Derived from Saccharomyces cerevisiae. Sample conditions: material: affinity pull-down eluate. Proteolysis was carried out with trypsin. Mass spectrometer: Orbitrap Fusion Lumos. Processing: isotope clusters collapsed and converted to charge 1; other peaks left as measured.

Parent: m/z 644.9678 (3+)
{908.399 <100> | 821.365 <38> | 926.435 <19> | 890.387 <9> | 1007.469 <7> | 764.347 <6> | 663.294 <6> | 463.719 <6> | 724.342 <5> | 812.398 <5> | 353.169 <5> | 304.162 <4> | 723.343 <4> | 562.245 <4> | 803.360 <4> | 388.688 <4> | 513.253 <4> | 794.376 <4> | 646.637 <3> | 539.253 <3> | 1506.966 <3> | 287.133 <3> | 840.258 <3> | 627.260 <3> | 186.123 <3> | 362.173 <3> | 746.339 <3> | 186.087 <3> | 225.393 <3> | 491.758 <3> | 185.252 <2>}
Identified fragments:
y2 +ER	304.16
y4 +EE	562.25
y5 +T	663.29
y6 +T	764.35
y7 +G	821.37
y8 +S	908.40
y9 +V	1007.47
b5	539.25
b8 +TTA	812.40
b9 +N	926.44
b9^2	463.72
b10^2 +V	513.25
y2-NH3	287.13
y6-H2O	746.34
y7-H2O	803.36
y8-H2O	890.39
b7-H2O	723.34
b7-H2O^2	362.17
b8-H2O	794.38
int AN	186.09
Candidates, best first: {"QHTATTTANVSGTTEEER": 0.98}
PTMs: none
Chemical formula: C76H125N25O34
Theoretical neutral mass: 1931.8821 Da
Error: -0.3 ppm
Share of listed intensity explained: 86%
Backbone bonds with an ion: 9 of 17
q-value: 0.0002
From protein: Protein MPE1 (MPE1, P35728)
Organism: Saccharomyces cerevisiae
Observed mass: 1931.882 Da
Order not shown by the fragments: Q1-T5, T6-A8, E17-R18